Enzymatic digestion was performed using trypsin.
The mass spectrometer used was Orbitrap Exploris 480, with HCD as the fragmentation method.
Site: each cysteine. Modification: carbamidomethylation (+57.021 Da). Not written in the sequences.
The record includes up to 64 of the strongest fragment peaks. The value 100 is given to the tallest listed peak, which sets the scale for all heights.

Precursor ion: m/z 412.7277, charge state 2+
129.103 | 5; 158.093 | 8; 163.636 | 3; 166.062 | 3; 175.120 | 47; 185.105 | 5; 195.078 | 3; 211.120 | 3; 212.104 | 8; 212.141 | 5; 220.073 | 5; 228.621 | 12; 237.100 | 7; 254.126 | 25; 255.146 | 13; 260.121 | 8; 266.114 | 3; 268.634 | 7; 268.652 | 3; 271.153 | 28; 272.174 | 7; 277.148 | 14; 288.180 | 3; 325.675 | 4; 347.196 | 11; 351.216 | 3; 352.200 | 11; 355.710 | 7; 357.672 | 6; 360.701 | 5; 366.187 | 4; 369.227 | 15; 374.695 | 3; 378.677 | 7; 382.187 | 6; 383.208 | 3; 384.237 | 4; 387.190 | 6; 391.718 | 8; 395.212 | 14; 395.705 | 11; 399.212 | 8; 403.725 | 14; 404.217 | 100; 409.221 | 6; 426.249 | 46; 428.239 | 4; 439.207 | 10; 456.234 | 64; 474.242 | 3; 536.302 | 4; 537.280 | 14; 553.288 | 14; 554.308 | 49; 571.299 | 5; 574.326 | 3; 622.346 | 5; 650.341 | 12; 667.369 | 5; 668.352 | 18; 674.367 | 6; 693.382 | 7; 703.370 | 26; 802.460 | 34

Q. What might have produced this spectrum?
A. NRQGPPR - near certain

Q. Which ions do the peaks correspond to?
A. 175.120 (y1), 272.174 (y2), 369.227 (y3), 426.249 (y4), 554.308 (y5), 355.710 (y6^2+), 271.153 (b2), 399.212 (b3), 456.234 (b4), 228.621 (b4^2+), 553.288 (b5), 277.148 (b5^2+), 650.341 (b6), 325.675 (b6^2+), 158.093 (y1-NH3), 255.146 (y2-NH3), 351.216 (y3-H2O), 352.200 (y3-NH3), 409.221 (y4-NH3), 537.280 (y5-NH3), 693.382 (y6-NH3), 347.196 (y6-NH3^2+), 254.126 (b2-NH3), 382.187 (b3-NH3), 439.207 (b4-NH3), 268.634 (b5-NH3^2+), 428.239 (a4), 622.346 (a6), 403.725 (precursor-H2O^2+), 404.217 (precursor-NH3^2+)